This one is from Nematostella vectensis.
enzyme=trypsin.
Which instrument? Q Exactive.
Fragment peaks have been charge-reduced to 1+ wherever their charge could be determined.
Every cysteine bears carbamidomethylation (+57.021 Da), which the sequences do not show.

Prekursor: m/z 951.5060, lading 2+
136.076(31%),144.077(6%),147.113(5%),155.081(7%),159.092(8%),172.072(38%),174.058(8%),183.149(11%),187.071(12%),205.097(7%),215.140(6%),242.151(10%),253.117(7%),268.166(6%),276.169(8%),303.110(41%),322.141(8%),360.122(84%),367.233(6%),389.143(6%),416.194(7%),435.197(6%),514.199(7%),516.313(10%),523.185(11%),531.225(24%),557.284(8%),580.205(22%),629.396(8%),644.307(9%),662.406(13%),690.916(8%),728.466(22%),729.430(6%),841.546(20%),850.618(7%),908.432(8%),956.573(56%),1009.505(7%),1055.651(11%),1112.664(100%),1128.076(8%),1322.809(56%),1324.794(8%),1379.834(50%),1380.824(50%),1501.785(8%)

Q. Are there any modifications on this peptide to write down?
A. The answer is yes: acetylation on the N-terminus.

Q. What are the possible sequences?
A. (ac)-MEGYGPLGVDIVLEVLR [very strong, 99%]

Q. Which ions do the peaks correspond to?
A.
136.076,Y immonium
155.081,internal GP
174.058,b1
187.071,internal EG
268.166,internal GPL
360.122,b3
367.233,internal PLGV
516.313,y4
523.185,b4
580.205,b5
629.396,y5
728.466,y6
841.546,y7
956.573,y8
1055.651,y9
1112.664,y10
1322.809,y12
1379.834,y13

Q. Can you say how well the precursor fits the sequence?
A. Taking 951.5057 as the calculated m/z, the error equals +0.3 ppm.